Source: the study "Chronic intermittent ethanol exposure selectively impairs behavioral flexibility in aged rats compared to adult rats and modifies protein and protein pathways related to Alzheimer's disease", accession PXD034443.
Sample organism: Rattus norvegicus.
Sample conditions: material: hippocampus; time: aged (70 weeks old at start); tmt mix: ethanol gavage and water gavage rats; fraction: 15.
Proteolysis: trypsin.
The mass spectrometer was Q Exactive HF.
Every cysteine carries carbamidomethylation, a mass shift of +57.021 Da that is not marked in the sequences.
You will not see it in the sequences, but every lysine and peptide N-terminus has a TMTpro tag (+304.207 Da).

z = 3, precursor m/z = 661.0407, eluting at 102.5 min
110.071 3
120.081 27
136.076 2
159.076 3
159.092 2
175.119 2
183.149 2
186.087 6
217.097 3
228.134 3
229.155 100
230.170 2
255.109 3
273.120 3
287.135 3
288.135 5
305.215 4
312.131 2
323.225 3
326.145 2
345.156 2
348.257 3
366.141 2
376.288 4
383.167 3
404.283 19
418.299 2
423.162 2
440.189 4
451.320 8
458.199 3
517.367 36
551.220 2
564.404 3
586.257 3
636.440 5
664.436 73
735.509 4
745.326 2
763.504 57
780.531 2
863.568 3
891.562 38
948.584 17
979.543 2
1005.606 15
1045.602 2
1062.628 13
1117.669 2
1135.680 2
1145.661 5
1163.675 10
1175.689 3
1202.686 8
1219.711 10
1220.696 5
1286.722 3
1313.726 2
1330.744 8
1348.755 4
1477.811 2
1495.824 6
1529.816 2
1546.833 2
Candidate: VIFVQGGGTGQFSAVPL
Est. probability: 0.99
Elemental formula: C86[13C]7H146N20[15N]2O25
Precursor error: -0.1 ppm
Backbone bonds with an ion: 13 of 16
Cleavage: one end was not made by the enzyme
Stretches of unproven order: S13-V15, P16-L17
Fragment matches:
F immonium 120.081
int(GT) 159.076
int(QG) 186.087
int(VQ) 228.134
y2 229.155
int(GGGT) 273.120
int(TGQ) 287.135
cleaved tag 305.215
a1 376.288
b1 404.283
b2 517.367
a3 636.440
b3 664.436
a4 735.509
b4 763.504
a5 863.568
b5 891.562
b6 948.584
b7 1005.606
b8-NH3 1045.602
b8 1062.628
a9 1135.680
b9-H2O 1145.661
b9 1163.675
b10-H2O 1202.686
b10 1220.696
b11-H2O 1330.744
b11 1348.755
b12-H2O 1477.811
b12 1495.824